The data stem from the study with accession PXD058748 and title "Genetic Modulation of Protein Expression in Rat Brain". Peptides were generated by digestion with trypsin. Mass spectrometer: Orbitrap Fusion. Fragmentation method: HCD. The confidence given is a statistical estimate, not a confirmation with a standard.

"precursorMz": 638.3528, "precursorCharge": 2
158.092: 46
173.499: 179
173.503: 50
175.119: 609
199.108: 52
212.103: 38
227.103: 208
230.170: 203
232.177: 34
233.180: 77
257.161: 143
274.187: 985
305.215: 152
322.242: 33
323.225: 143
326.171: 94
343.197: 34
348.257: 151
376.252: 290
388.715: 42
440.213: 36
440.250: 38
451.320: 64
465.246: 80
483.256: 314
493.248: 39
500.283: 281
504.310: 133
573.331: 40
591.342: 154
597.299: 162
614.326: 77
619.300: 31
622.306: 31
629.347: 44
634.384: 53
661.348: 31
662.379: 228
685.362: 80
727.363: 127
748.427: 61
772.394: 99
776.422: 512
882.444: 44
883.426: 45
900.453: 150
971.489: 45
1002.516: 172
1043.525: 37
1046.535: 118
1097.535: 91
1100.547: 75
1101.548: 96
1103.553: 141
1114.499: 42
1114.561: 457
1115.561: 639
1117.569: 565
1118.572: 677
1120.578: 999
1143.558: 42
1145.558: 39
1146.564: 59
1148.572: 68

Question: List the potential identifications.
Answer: [TMTpro]-AQSANPEVR (near certain)

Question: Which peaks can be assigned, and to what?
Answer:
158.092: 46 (y1-NH3)
173.499: 179 (?)
173.503: 50 (?)
175.119: 609 (y1)
199.108: 52 (internal PE-CO)
212.103: 38 (internal NP)
227.103: 208 (internal PE)
230.170: 203 (?)
232.177: 34 (?)
233.180: 77 (?)
257.161: 143 (y2-NH3)
274.187: 985 (y2)
305.215: 152 (tag ion)
322.242: 33 (?)
323.225: 143 (?)
326.171: 94 (internal PEV)
343.197: 34 (?)
348.257: 151 (a1)
376.252: 290 (b1)
388.715: 42 (?)
440.213: 36 (internal NPEV)
440.250: 38 (?)
451.320: 64 (?)
465.246: 80 (?)
483.256: 314 (y4-NH3)
493.248: 39 (?)
500.283: 281 (y4)
504.310: 133 (b2)
573.331: 40 (b3-H2O)
591.342: 154 (b3)
597.299: 162 (y5-NH3)
614.326: 77 (y5)
619.300: 31 (?)
622.306: 31 (?)
629.347: 44 (precursor-H2O^2)
634.384: 53 (a4)
661.348: 31 (?)
662.379: 228 (b4)
685.362: 80 (y6)
727.363: 127 (?)
748.427: 61 (a5)
772.394: 99 (y7)
776.422: 512 (b5)
882.444: 44 (y8-H2O)
883.426: 45 (y8-NH3)
900.453: 150 (y8)
971.489: 45 (?)
1002.516: 172 (b7)
1043.525: 37 (?)
1046.535: 118 (?)
1097.535: 91 (?)
1100.547: 75 (?)
1101.548: 96 (?)
1103.553: 141 (?)
1114.499: 42 (?)
1114.561: 457 (?)
1115.561: 639 (?)
1117.569: 565 (?)
1118.572: 677 (?)
1120.578: 999 (?)
1143.558: 42 (?)
1145.558: 39 (?)
1146.564: 59 (?)
1148.572: 68 (?)

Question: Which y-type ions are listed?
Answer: y1, y2, y4, y5, y6, y7 and y8.

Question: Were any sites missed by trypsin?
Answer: No missed cleavages.

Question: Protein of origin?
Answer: Glypican 5 (Gpc5, A0ABK0LRH5), residues 512 to 520.

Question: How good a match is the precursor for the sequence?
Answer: Compared with the calculated m/z (638.3525), the error amounts to +0.5 ppm.